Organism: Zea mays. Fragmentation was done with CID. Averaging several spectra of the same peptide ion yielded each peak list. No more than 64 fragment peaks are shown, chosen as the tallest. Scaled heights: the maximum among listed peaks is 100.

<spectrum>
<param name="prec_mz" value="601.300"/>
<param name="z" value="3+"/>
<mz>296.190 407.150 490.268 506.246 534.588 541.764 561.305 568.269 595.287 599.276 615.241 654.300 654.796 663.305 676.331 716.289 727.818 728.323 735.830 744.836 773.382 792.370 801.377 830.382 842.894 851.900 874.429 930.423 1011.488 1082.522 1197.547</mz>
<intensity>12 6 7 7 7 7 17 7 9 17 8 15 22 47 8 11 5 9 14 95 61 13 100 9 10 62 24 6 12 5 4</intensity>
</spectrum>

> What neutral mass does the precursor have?
Neutral mass: 1800.878 Da; formula: (m/z − 1.00728) × 3.

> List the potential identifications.
VTLYQDAHTPDAFAPR
Match confidence: 0.99

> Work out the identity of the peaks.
{"801.377": "y14^2", "744.836": "y13^2", "851.900": "y15^2", "773.382": "y7", "663.305": "y12^2", "874.429": "y8", "654.796": "y12-NH3^2", "561.305": "y5", "599.276": "y11^2", "654.300": "y12-H2O^2", "735.830": "y13-H2O^2", "792.370": "y14-H2O^2", "1011.488": "y9", "296.190": "b3-H2O", "842.894": "y15-H2O^2", "595.287": "precursor-H2O^3", "676.331": "y6", "541.764": "y10^2", "534.588": "y14^3", "490.268": "y4", "506.246": "y9^2", "568.269": "y15^3", "407.150": "YQD internal", "1082.522": "y10", "1197.547": "y11"}